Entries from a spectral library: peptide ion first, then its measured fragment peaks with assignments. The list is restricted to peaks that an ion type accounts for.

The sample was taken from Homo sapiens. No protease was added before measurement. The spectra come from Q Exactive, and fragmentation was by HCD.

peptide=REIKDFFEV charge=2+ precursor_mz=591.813
84.045 (12) <imm. E-H2O> / 84.081 (16) <imm. K-NH3> / 86.097 (100) <imm. L/I> / 102.055 (14) <imm. E> /
118.087 (7) <y1> / 120.081 (80) <imm. F> / 229.118 (28) <y2-H2O> / 395.218 (6) <b6^2> /
399.235 (8) <b3> / 468.750 (6) <b7^2> / 533.274 (16) <b8^2> / 582.812 (9) <p-H2O^2> /
583.297 (9) <p-NH3^2> / 642.361 (12) <b5> / 789.426 (9) <b6> / 936.496 (12) <b7>
ID confidence: very high